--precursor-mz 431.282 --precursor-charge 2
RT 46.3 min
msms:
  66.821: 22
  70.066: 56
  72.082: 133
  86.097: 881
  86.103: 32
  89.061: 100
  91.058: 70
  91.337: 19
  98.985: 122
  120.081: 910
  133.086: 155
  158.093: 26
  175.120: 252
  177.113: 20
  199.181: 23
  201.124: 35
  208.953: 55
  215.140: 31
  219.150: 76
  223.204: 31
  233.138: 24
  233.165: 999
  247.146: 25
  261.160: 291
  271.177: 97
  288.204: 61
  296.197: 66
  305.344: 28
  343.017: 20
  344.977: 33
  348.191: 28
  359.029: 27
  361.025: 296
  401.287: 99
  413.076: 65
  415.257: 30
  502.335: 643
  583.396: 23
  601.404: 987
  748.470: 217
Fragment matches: 175.120 is y1, 288.204 is y2, 401.287 is y3, 502.335 is y4, 601.404 is y5, 748.470 is y6, 261.160 is b2, 158.093 is y1-NH3, 271.177 is y2-NH3, 583.396 is y5-H2O, 233.165 is a2, 201.124 is int(VT), 215.140 is int(TL), 219.150 is int(FV-CO), 247.146 is int(FV), 348.191 is int(FVT), 72.082 is imm(V), 86.097 is imm(L/I), 120.081 is imm(F)
Top candidate: LFVTLIR, probability 99%
PTMs: none
Backbone bonds with an ion: 6 of 6
Protein: GST C-terminal domain-containing protein (BJF96_g2439, A0A2J8DIH4)
Stretches of unproven order: none

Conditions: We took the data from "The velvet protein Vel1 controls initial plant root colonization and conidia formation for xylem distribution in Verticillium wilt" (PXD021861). Source species: Verticillium dahliae JR2. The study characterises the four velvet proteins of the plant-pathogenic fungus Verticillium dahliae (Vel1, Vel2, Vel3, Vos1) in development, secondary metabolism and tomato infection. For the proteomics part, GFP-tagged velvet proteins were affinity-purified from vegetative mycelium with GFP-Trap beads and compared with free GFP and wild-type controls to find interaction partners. Sample conditions: strain: JR2; material: vegetative mycelium; medium: potato dextrose medium; time: 72 h growth; extract: GFP-Trap affinity pull-down eluate. Proteolysis was carried out with trypsin. MS instrument: Q Exactive HF | fragmentation: HCD.